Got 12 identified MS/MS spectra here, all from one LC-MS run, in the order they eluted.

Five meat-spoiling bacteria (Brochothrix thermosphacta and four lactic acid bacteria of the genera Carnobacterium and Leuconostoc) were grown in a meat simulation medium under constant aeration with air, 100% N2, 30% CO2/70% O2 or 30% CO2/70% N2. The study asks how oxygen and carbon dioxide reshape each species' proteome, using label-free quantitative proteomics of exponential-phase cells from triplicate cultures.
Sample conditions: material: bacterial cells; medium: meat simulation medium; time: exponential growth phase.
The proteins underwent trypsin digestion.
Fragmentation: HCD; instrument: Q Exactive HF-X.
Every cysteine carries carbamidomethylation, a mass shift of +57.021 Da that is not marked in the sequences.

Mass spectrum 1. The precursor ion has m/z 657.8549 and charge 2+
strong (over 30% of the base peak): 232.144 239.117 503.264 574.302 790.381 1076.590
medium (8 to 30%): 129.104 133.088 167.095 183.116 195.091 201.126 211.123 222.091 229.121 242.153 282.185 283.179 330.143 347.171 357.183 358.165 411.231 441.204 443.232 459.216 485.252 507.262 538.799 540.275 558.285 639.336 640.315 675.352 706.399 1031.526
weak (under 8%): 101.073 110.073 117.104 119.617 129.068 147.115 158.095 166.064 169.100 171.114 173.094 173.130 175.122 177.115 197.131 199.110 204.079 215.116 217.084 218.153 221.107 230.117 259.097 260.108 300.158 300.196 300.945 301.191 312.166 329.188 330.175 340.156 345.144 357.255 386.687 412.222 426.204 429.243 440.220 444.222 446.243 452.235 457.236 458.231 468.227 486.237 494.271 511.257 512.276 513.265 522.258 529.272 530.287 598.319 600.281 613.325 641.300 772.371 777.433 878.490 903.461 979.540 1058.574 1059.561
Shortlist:
1. THPTTAPYLSAR (90%)
Mods: none
Matched intensity: 27%
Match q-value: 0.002
Order not fixed by the main ion series: T1-H2, P7-A11
Marked peaks: {"110.073": "Imm-H", "158.095": "y(1)-17", "175.122": "y(1)", "211.123": "a(2)", "221.107": "b(2)-18", "239.117": "b(2)", "300.158": "PTT internal", "530.287": "y(10)-17^2", "538.799": "y(10)^2", "598.319": "y(11)-18^2", "706.399": "y(6)", "777.433": "y(7)", "878.490": "y(8)", "979.540": "y(9)", "1058.574": "y(10)-18", "1059.561": "y(10)-17", "1076.590": "y(10)"}

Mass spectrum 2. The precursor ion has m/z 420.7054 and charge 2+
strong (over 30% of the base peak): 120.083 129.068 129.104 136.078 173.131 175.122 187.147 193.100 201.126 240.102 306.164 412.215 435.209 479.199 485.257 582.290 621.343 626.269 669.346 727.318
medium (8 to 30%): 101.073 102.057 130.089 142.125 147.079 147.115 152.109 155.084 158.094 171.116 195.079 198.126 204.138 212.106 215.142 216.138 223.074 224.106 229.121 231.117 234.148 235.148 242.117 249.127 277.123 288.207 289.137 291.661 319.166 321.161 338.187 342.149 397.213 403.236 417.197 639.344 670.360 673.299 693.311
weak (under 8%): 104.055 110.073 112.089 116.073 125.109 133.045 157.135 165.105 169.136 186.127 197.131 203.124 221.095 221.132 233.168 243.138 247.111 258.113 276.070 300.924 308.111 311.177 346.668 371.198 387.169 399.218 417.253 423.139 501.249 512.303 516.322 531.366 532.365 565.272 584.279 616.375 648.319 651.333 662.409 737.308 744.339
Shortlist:
1. LTFCDGK (99%)
Mods: only the fixed ones
Matched intensity: 27%
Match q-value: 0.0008
Order not fixed by the main ion series: none
Marked peaks: {"120.083": "Imm-F", "129.104": "y(1)-18", "130.089": "y(1)-17", "133.045": "Imm-C(cam)", "147.115": "y(1)", "186.127": "y(2)-18", "187.147": "a(2)", "197.131": "b(2)-18", "204.138": "y(2)", "215.142": "b(2)", "240.102": "y(4)^2", "319.166": "y(3)", "423.139": "FCD internal", "479.199": "y(4)", "626.269": "y(5)", "727.318": "y(6)"}
Further peaks fit a co-eluting peptide: NRTEGDALDLR [z=3] - y(1) 175.122, y(2) 288.207, y(3) 403.236, b(4) 501.249, y(4) 516.322, b(6) 673.299, b(7) 744.339

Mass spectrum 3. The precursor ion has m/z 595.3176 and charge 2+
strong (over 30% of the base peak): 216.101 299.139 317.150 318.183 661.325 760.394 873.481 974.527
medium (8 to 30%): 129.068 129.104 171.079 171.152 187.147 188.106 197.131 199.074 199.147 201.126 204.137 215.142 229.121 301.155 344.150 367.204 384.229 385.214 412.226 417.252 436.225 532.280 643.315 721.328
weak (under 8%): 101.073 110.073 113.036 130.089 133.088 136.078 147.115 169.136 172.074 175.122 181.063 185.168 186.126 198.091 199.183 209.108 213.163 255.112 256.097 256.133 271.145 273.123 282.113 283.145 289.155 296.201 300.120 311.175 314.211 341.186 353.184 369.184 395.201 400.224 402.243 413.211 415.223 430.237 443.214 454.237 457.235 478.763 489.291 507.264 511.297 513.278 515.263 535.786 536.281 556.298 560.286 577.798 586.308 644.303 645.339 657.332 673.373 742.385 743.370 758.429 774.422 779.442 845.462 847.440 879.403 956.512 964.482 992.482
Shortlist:
1. TNTLVEDVNGK (99%)
Mods: none
Matched intensity: 69%
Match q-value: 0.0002
Order not fixed by the main ion series: T1-N2
Marked peaks: {"129.104": "y(1)-18", "130.089": "y(1)-17", "147.115": "y(1)", "172.074": "NG internal", "185.168": "LV-28 internal", "186.126": "y(2)-18", "188.106": "a(2)", "198.091": "b(2)-18", "199.074": "b(2)-17", "201.126": "VE-28 internal", "204.137": "y(2)", "213.163": "LV internal", "216.101": "b(2)", "229.121": "VE internal", "271.145": "VNG internal", "289.155": "a(3)", "296.201": "TLV-18 internal", "299.139": "b(3)-18", "300.120": "b(3)-17", "301.155": "y(3)-17", "314.211": "TLV internal", "317.150": "b(3)", "318.183": "y(3)", "344.150": "VED internal", "400.224": "y(4)-17", "402.243": "a(4)", "412.226": "b(4)-18", "413.211": "b(4)-17", "417.252": "y(4)", "430.237": "b(4)", "457.235": "LVED internal", "478.763": "y(9)-18^2", "511.297": "b(5)-18", "532.280": "y(5)", "535.786": "y(10)-18^2", "536.281": "y(10)-17^2", "586.308": "precursor-18^2", "643.315": "y(6)-18", "644.303": "y(6)-17", "661.325": "y(6)", "742.385": "y(7)-18", "743.370": "y(7)-17", "760.394": "y(7)", "873.481": "y(8)", "956.512": "y(9)-18", "974.527": "y(9)"}
Further peaks fit a co-eluting peptide: LTEATLEANAR [z=2] - y(1) 175.122, b(2) 215.142, b(4) 415.223, y(5) 560.286, y(6) 673.373, y(7) 774.422, y(8) 845.462

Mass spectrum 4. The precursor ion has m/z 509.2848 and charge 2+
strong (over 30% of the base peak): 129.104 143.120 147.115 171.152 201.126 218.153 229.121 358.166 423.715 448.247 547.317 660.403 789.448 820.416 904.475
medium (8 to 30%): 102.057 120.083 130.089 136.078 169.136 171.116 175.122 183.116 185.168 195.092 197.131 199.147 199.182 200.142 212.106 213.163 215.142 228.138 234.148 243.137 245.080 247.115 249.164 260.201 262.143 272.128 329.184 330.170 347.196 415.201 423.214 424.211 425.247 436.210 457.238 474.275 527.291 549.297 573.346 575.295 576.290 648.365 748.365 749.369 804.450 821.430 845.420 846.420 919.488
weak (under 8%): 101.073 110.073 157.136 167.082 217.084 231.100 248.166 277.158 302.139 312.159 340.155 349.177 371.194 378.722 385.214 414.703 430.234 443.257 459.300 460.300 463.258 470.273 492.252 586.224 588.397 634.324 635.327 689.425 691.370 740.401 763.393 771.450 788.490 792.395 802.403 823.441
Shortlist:
1. IDELVTEAK (99%)
Mods: none
Matched intensity: 38%
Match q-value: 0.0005
Order not fixed by the main ion series: none
Marked peaks: {"102.057": "Imm-E", "129.104": "y(1)-18", "130.089": "y(1)-17", "147.115": "y(1)", "200.142": "y(2)-18", "201.126": "a(2)", "218.153": "y(2)", "229.121": "b(2)", "302.139": "TEA internal", "329.184": "y(3)-18", "330.170": "a(3)", "340.155": "b(3)-18", "347.196": "y(3)", "358.166": "b(3)", "430.234": "y(4)-18", "443.257": "ELVT internal", "448.247": "y(4)", "457.238": "DELV internal", "547.317": "y(5)", "660.403": "y(6)", "789.448": "y(7)", "904.475": "y(8)"}
Further peaks fit a co-eluting peptide: VVGDVLSDSK [z=2] - b(2) 199.147, y(2) 234.148, y(3) 349.177, y(4) 436.210, y(5) 549.297, y(6) 648.365, y(7) 763.393, y(8) 820.416, y(9) 919.488

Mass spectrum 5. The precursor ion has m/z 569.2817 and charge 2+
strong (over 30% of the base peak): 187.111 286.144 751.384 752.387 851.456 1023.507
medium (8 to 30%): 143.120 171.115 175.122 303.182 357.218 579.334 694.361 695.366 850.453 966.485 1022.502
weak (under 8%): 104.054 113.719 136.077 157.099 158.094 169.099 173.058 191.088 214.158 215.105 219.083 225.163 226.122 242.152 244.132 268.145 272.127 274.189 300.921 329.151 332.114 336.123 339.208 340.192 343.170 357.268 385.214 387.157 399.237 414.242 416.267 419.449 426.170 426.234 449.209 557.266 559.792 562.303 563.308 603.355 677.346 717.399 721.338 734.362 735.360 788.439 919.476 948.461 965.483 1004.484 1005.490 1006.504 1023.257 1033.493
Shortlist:
1. MSMANSLEVR (90%)
Mods: none
Matched intensity: 6%
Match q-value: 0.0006
Order not fixed by the main ion series: S6-E8
Marked peaks: {"104.054": "Imm-M", "158.094": "y(1)-17", "175.122": "y(1)", "191.088": "a(2)", "219.083": "b(2)", "274.189": "y(2)", "332.114": "b(3)-18", "603.355": "y(5)", "717.399": "y(6)", "788.439": "y(7)", "919.476": "y(8)", "1006.504": "y(9)"}
Further peaks fit a co-eluting peptide: LGDVGDYIQR [z=2] - b(2) 171.115, b(3) 286.144, y(2) 303.182, b(4) 385.214, y(3) 416.267, b(6) 557.266, y(4) 579.334, y(5) 694.361, y(6) 751.384, y(7) 850.453, y(8) 965.483, y(9) 1022.502

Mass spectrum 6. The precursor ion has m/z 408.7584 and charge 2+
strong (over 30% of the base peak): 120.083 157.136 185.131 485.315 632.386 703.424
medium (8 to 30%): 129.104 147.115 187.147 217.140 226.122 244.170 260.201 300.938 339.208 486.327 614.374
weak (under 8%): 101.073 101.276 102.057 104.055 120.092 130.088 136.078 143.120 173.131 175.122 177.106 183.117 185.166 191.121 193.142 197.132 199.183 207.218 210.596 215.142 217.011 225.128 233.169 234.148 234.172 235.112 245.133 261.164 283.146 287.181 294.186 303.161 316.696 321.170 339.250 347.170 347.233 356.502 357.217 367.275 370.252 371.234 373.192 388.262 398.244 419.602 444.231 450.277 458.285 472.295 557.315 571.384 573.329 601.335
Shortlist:
1. IAFPQLK (99%)
Mods: none
Matched intensity: 70%
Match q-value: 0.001
Order not fixed by the main ion series: none
Marked peaks: {"101.073": "Imm-Q", "120.083": "Imm-F", "129.104": "y(1)-18", "130.088": "y(1)-17", "147.115": "y(1)", "157.136": "a(2)", "185.131": "b(2)", "226.122": "PQ internal", "245.133": "FP internal", "260.201": "y(2)", "316.696": "y(5)^2", "339.208": "PQL internal", "370.252": "y(3)-18", "371.234": "y(3)-17", "373.192": "FPQ internal", "388.262": "y(3)", "444.231": "AFPQ internal", "485.315": "y(4)", "557.315": "b(5)", "632.386": "y(5)", "703.424": "y(6)"}

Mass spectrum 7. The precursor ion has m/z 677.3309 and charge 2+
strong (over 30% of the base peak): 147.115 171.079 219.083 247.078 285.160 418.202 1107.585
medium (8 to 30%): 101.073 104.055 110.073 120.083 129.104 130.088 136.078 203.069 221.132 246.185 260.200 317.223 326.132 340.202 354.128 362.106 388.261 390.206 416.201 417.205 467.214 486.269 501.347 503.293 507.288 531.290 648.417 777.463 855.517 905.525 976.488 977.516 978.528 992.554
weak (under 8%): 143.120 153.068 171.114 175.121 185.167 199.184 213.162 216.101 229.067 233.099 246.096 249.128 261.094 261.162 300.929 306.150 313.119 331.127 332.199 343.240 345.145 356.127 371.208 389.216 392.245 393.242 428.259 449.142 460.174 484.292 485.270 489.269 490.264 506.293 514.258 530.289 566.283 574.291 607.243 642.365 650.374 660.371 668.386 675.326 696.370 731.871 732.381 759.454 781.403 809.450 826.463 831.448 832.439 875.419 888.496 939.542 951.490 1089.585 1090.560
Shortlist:
1. DMDSQEFIAAVK (99%)
Mods: none
Matched intensity: 43%
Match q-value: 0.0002
Order not fixed by the main ion series: D1-M2
Marked peaks: {"101.073": "Imm-Q", "104.055": "Imm-M", "120.083": "Imm-F", "129.104": "y(1)-18", "130.088": "y(1)-17", "147.115": "y(1)", "219.083": "a(2)", "229.067": "b(2)-18", "246.185": "y(2)", "247.078": "b(2)", "313.119": "DSQ-18 internal", "317.223": "y(3)", "331.127": "DSQ internal", "332.199": "FIA internal", "345.145": "SQE internal", "362.106": "b(3)", "388.261": "y(4)", "390.206": "EFI internal", "449.142": "b(4)", "460.174": "DSQE internal", "501.347": "y(5)", "648.417": "y(6)", "759.454": "y(7)-18", "777.463": "y(7)", "888.496": "y(8)-17", "905.525": "y(8)", "992.554": "y(9)", "1090.560": "y(10)-17", "1107.585": "y(10)"}
Further peaks fit a co-eluting peptide: RVDIPSYQVDPGQVISVR [z=3] - y(1) 175.121, b(3) 371.208, b(4) 484.292, b(6) 668.386, b(7) 831.448, y(8) 855.517

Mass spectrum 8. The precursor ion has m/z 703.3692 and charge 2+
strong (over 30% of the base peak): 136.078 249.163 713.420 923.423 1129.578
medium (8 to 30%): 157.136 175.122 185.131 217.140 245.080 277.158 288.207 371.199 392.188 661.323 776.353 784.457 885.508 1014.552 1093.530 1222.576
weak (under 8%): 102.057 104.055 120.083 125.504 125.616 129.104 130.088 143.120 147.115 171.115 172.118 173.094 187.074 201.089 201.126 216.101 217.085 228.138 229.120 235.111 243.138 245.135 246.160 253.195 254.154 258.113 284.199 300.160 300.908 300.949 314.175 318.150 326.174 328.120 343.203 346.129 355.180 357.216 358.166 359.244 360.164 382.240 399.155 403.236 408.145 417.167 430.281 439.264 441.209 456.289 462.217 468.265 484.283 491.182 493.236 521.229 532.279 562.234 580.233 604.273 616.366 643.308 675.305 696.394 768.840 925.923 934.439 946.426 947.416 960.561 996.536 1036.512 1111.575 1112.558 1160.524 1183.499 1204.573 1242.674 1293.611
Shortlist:
1. YIDETAPWALAR (99%)
Mods: none
Matched intensity: 60%
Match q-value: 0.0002
Order not fixed by the main ion series: none
Marked peaks: {"102.057": "Imm-E", "136.078": "Imm-Y", "173.094": "TA internal", "175.122": "y(1)", "201.126": "ID-28 internal", "217.085": "DE-28 internal", "229.120": "ID internal", "245.080": "DE internal", "246.160": "y(2)", "249.163": "a(2)", "277.158": "b(2)", "328.120": "DET-18 internal", "346.129": "DET internal", "355.180": "APW internal", "357.216": "y(6)^2", "358.166": "IDE internal", "359.244": "y(3)", "392.188": "b(3)", "417.167": "DETA internal", "430.281": "y(4)", "468.265": "PWAL internal", "493.236": "a(4)", "521.229": "b(4)", "604.273": "b(5)-18", "616.366": "y(5)", "675.305": "b(6)-18", "696.394": "y(6)-17", "713.420": "y(6)", "784.457": "y(7)", "885.508": "y(8)", "996.536": "y(9)-18", "1014.552": "y(9)", "1111.575": "y(10)-18", "1112.558": "y(10)-17", "1129.578": "y(10)", "1242.674": "y(11)"}
Further peaks fit a co-eluting peptide: LAEGLFDEEDLR [z=2] - b(2) 185.131, y(2) 288.207, b(3) 314.175, b(4) 371.199, y(3) 403.236, b(5) 484.283, y(4) 532.279, y(5) 661.323, y(6) 776.353, y(7) 923.423, y(8) 1036.512, y(9) 1093.530, y(10) 1222.576, y(11) 1293.611

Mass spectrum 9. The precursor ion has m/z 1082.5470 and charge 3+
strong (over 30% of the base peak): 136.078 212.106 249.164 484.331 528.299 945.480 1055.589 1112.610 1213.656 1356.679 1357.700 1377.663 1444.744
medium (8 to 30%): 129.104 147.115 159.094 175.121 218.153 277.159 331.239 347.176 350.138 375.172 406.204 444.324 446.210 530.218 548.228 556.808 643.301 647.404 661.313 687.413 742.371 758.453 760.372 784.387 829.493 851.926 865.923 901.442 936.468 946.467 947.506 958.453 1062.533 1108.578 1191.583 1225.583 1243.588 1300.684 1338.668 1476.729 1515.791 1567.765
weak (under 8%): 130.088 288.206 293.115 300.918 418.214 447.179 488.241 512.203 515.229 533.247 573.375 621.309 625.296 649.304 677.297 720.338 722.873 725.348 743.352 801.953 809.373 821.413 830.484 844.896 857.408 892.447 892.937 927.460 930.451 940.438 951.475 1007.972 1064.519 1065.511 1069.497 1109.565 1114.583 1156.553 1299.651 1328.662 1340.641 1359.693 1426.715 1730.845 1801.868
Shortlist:
1. IYEGWATHPTSLPNYASGSTGPEAANELLAK (99%)
Mods: none
Matched intensity: 71%
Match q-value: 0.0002
Order not fixed by the main ion series: I1-Y2, G4-W5, T7-H8, P9-T10, P13-N14, P22-E23
Marked peaks: {"129.104": "y(1)-18", "130.088": "y(1)-17", "136.078": "Imm-Y", "147.115": "y(1)", "159.094": "Imm-W", "212.106": "PN internal", "218.153": "y(2)", "249.164": "a(2)", "277.159": "b(2)", "293.115": "YE internal", "331.239": "y(3)", "350.138": "YEG internal", "375.172": "PNY internal", "406.204": "b(3)", "444.324": "y(4)", "446.210": "PNYA internal", "528.299": "y(10)^2", "533.247": "PNYAS internal", "556.808": "y(11)^2", "573.375": "y(5)", "621.309": "a(5)", "649.304": "b(5)", "687.413": "y(6)", "720.338": "b(6)", "722.873": "y(15)^2", "758.453": "y(7)", "784.387": "b(14)^2", "829.493": "y(8)", "857.408": "b(15)-17^2", "865.923": "b(15)^2", "892.447": "b(16)-18^2", "892.937": "b(16)-17^2", "901.442": "b(16)^2", "936.468": "y(19)-18^2", "940.438": "b(8)-18", "945.480": "y(19)^2", "958.453": "b(8)", "1007.972": "b(19)-18^2", "1055.589": "y(10)", "1112.610": "y(11)", "1156.553": "b(10)", "1213.656": "y(12)", "1225.583": "b(11)-18", "1243.588": "b(11)", "1300.684": "y(13)", "1338.668": "b(12)-18", "1356.679": "b(12)", "1357.700": "y(14)", "1444.744": "y(15)", "1476.729": "y(29)-17^2", "1515.791": "y(16)", "1567.765": "b(14)", "1730.845": "b(15)", "1801.868": "b(16)"}

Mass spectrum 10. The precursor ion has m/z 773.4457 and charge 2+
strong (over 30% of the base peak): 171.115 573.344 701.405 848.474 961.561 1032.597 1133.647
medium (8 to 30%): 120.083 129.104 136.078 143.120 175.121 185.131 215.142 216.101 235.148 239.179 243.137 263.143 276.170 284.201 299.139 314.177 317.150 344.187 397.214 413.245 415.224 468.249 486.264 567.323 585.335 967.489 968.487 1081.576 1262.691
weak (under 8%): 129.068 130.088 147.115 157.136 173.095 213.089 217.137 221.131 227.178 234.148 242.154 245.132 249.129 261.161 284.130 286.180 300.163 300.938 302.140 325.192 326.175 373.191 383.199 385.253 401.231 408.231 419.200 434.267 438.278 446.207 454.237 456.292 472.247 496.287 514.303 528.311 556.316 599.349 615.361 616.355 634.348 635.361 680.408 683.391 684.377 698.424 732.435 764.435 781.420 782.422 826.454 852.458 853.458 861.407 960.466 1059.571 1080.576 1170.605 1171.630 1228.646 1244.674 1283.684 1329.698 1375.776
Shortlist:
1. VALETALFQPTVTR (99%)
Mods: none
Matched intensity: 63%
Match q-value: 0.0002
Order not fixed by the main ion series: V1-A2, P10-V12
Marked peaks: {"120.083": "Imm-F", "143.120": "a(2)", "157.136": "AL-28 internal", "171.115": "b(2)", "173.095": "TA internal", "175.121": "y(1)", "185.131": "AL internal", "215.142": "LE-28 internal", "243.137": "LE internal", "261.161": "LF internal", "276.170": "y(2)", "284.130": "ETA-18 internal", "284.201": "b(3)", "286.180": "TAL internal", "302.140": "ETA internal", "314.177": "ALE internal", "326.175": "LET-18 internal", "344.187": "LET internal", "373.191": "FQP internal", "385.253": "a(4)", "413.245": "b(4)", "415.224": "ALET internal", "496.287": "b(5)-18", "556.316": "y(5)-17", "567.323": "y(10)^2", "573.344": "y(5)", "585.335": "b(6)", "680.408": "b(7)-18", "683.391": "y(6)-18", "684.377": "y(6)-17", "698.424": "b(7)", "701.405": "y(6)", "764.435": "precursor-18^2", "848.474": "y(7)", "961.561": "y(8)", "1032.597": "y(9)", "1133.647": "y(10)", "1244.674": "y(11)-18", "1262.691": "y(11)", "1375.776": "y(12)"}

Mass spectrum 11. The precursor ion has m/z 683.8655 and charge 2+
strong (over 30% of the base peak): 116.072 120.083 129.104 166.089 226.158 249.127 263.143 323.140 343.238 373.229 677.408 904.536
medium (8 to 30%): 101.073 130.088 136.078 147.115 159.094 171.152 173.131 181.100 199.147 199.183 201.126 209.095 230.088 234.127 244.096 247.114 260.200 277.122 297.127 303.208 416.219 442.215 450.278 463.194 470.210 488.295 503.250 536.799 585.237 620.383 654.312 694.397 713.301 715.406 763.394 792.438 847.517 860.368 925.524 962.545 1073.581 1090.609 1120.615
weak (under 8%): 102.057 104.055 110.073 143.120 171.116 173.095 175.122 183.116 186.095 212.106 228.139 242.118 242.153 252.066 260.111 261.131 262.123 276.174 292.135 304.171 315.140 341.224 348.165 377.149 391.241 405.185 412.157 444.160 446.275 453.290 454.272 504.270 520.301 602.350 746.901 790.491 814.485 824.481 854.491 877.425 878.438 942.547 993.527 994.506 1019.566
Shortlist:
1. FEQDGLGGLFGVK (99%)
Mods: none
Matched intensity: 32%
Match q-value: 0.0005
Order not fixed by the main ion series: F1-E2, G8-L9, G11-V12
Marked peaks: {"101.073": "Imm-Q", "102.057": "Imm-E", "120.083": "Imm-F", "129.104": "y(1)-18", "130.088": "y(1)-17", "147.115": "y(1)", "228.139": "GLG internal", "249.127": "a(2)", "277.122": "b(2)", "303.208": "y(3)", "304.171": "FGV internal", "341.224": "LGGL internal", "405.185": "b(3)", "450.278": "y(4)", "536.799": "y(11)-18^2", "620.383": "y(6)", "677.408": "y(7)", "790.491": "y(8)", "847.517": "y(9)", "962.545": "y(10)", "1073.581": "y(11)-17", "1090.609": "y(11)"}
Further peaks fit a co-eluting peptide: GHVGATMPGSVLQVLVSPGDK [z=3] - y(4) 416.219, y(5) 503.250, b(7) 654.312, y(7) 715.406, y(8) 814.485

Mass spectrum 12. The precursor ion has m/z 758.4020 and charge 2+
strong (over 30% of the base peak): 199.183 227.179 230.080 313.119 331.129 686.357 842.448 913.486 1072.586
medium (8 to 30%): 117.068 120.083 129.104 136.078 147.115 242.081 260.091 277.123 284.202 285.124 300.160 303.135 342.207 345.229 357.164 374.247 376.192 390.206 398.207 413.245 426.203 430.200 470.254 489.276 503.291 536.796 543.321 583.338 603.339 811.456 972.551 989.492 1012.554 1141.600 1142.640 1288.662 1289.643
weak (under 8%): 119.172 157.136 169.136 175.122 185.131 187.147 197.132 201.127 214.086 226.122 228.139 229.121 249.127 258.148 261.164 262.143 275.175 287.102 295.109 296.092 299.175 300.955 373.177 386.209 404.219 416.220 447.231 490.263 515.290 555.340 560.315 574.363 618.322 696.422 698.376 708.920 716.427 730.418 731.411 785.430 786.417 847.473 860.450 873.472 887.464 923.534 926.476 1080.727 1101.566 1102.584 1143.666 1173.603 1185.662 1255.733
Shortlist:
1. DNTIPQMLLLDDK (99%)
Mods: none
Matched intensity: 31%
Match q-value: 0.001
Order not fixed by the main ion series: D1-N2, P5-Q6, L9-D11
Marked peaks: {"129.104": "y(1)-18", "147.115": "y(1)", "230.080": "b(2)", "262.143": "y(2)", "303.135": "a(3)", "313.119": "b(3)-18", "331.129": "b(3)", "342.207": "LLD internal", "357.164": "PQM internal", "426.203": "b(4)-18", "536.796": "y(9)^2", "583.338": "PQMLL internal", "603.339": "y(5)", "696.422": "PQMLLL internal", "716.427": "y(6)", "847.473": "y(7)", "1072.586": "y(9)", "1185.662": "y(10)"}
Further peaks fit a co-eluting peptide: ILFEVAGVPEDVAR [z=2] - y(1) 175.122, b(2) 227.179, y(3) 345.229, b(3) 374.247, b(4) 503.291, y(6) 686.357, b(7) 730.418, y(7) 785.430, y(8) 842.448, y(9) 913.486, y(10) 1012.554, y(11) 1141.600, y(12) 1288.662